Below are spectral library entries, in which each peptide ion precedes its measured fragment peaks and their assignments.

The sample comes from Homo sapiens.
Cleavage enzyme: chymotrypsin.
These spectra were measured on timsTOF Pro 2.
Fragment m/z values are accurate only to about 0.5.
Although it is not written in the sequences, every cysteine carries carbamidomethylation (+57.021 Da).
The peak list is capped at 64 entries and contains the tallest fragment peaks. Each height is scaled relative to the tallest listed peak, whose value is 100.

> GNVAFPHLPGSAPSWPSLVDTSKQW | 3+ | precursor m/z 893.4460
333.18	13	y2
353.19	13	?
461.27	35	y3
483.26	13	?
566.81	13	?
580.82	100	y10^2
580.85	29	?
581.33	65	?
598.99	21	?
637.34	14	?
649.35	14	y5
666.86	30	b14^2
671.32	12	?
673.85	12	?
695.35	14	?
698.85	13	?
699.08	22	?
744.35	18	?
745.89	36	?
750.89	37	b15-18^2
751.88	13	?
758.96	14	?
759.52	14	?
759.89	24	b15^2
760.38	20	?
760.40	29	?
764.36	53	y6
765.36	15	y6 isotope
765.90	29	y13^2
766.37	17	?
766.39	14	?
766.90	35	?
767.39	13	?
769.92	12	?
796.72	13	?
799.91	15	?
803.06	18	?
808.42	27	b16^2 or a8
810.83	17	?
820.43	16	?
827.41	13	?
831.07	14	?
836.45	22	b8
863.42	18	y7
864.43	16	?
881.79	15	?
888.11	28	?
888.78	19	?
896.16	14	?
908.97	17	?
913.96	12	?
953.50	19	?
957.99	14	b19^2
958.50	19	?
959.50	15	?
1029.22	15	?
1096.05	20	?
1160.57	26	y10
1169.57	23	y21^2
1170.58	19	?
1205.09	17	y22^2
1205.59	23	?
1238.09	15	?
1239.10	15	?
Confidence in the match: 99%

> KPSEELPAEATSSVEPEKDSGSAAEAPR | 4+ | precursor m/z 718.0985
301.14	23	?
335.14	21	?
397.20	28	?
427.25	24	?
472.28	24	y4
491.28	41	b9^2
526.65	21	?
528.80	22	?
540.71	21	?
543.31	37	y5
544.34	28	?
544.79	30	y11^2
554.31	26	b5-17
556.29	22	?
561.29	24	?
568.30	20	?
570.76	45	?
571.29	48	b5
577.82	20	?
585.36	22	?
595.82	22	?
602.82	22	?
606.21	27	?
609.32	23	y12^2
614.34	35	y6
624.34	25	?
624.82	24	?
628.31	21	?
646.32	20	?
657.84	33	y13^2
657.85	27	?
683.31	29	?
683.84	21	?
684.37	100	b6
685.37	34	b6 isotope
702.85	32	?
705.37	39	?
706.90	29	?
709.36	29	?
709.81	28	?
710.10	31	?
722.35	42	y14^2
722.85	34	?
727.91	29	?
730.03	27	?
764.43	27	b7-17
765.03	34	?
815.40	35	y16^2
843.06	23	?
852.44	56	b8
855.47	22	?
858.90	43	?
859.40	44	y17^2
864.43	26	?
909.43	47	y18^2
909.93	41	?
910.42	30	?
936.45	29	?
945.44	40	y19^2
947.36	24	?
952.47	22	?
1056.50	22	b20^2
1124.54	24	?
1309.60	21	b13-18
Confidence in the match: 99%

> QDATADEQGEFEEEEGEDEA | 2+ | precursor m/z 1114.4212
316.14	17	y3-18
334.15	21	y3
416.20	24	b4
417.20	14	?
431.16	25	?
431.18	13	?
470.23	22	b5-17
487.24	41	b5
502.21	14	y5-18
520.22	92	y5
560.20	27	?
588.26	14	?
631.23	16	y6-18
631.26	13	?
633.28	17	?
649.25	62	y6
651.30	28	?
689.24	32	?
726.80	13	?
760.76	17	?
772.90	17	?
778.28	100	y7
779.28	19	y7 isotope
793.90	13	?
800.26	14	?
818.28	31	?
819.28	17	?
848.11	18	?
854.82	15	?
859.35	97	b8
859.39	12	?
880.29	13	?
882.27	12	?
883.83	12	?
894.10	12	?
904.63	14	?
907.32	32	y8
908.31	23	y8 isotope
916.36	18	b9
925.28	12	?
940.01	17	?
968.39	14	?
972.58	14	?
978.71	13	?
1004.11	17	?
1005.86	14	?
1009.41	13	?
1027.25	13	?
1036.19	13	?
1036.34	40	y9
1045.40	65	b10
1046.40	40	b10 isotope
1047.39	19	?
1069.88	35	?
1082.83	12	?
1097.43	12	?
1106.42	12	?
1116.50	13	?
1136.22	14	?
1183.41	43	y10
1192.45	19	b11
1193.44	18	?
1193.48	16	?
1580.54	17	?
Confidence in the match: 90%

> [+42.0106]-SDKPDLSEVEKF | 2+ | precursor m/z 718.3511
213.12	18	?
244.16	29	?
286.14	20	?
294.21	30	y2
304.15	30	?
335.17	20	?
373.20	37	b3
378.71	19	?
385.20	29	?
405.24	31	y3-18
415.24	17	?
423.25	21	y3
462.22	20	?
470.26	17	b4
485.14	20	?
516.29	33	?
522.32	24	y4
527.24	29	?
527.78	42	?
528.79	18	?
539.25	17	?
542.25	17	?
545.37	23	?
548.75	29	?
569.32	21	?
570.81	25	?
575.27	18	?
585.28	28	b5
598.32	22	?
601.35	25	?
606.27	25	?
609.86	18	?
611.33	18	?
623.33	18	?
625.83	17	?
626.33	21	?
627.83	19	?
632.31	31	?
634.83	19	?
635.34	30	?
637.30	27	?
660.26	17	?
674.41	30	?
675.40	24	?
676.38	17	?
697.34	19	?
698.35	26	b6
709.36	100	precursor-18^2
709.87	24	?
720.38	21	y6-18
738.38	23	y6
749.43	17	?
785.37	17	b7
829.40	19	?
884.44	24	?
914.42	57	b8
917.51	30	?
985.48	19	a9
1013.48	43	b9
1031.53	22	?
1055.49	18	?
1063.52	87	y9
1064.52	56	y9 isotope
1143.51	26	?
Confidence in the match: 99%

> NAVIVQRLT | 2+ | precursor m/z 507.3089
228.15	5	?
233.18	9	y2
279.16	8	?
285.19	11	b3
376.77	4	?
383.23	5	?
390.77	8	?
391.27	6	?
397.28	4	?
398.27	16	b4
425.73	7	?
433.29	5	?
441.29	5	?
441.79	8	?
467.21	14	?
468.22	7	?
483.83	4	?
497.34	12	b5
497.83	7	?
498.33	11	?
517.33	21	y4
518.34	9	y4 isotope
530.30	5	?
571.26	5	?
586.32	8	?
587.32	10	?
596.41	8	?
598.25	13	?
599.25	20	?
600.24	8	?
600.26	10	?
616.40	47	y5
617.40	32	?
632.39	4	?
664.40	6	?
681.42	23	?
682.43	6	?
700.39	11	?
705.38	10	?
706.39	21	?
707.39	5	?
729.47	100	y6
730.48	46	y6 isotope
731.48	10	?
733.38	14	?
734.38	34	?
735.38	8	?
752.49	24	?
753.49	13	?
765.37	18	?
766.38	14	?
767.38	6	?
771.45	5	?
780.48	38	?
781.48	20	?
782.45	9	?
810.34	15	?
828.53	49	y7
829.54	18	y7 isotope
830.54	8	?
881.52	8	y8-18
882.53	5	?
909.55	7	?
910.55	9	?
Confidence in the match: 99%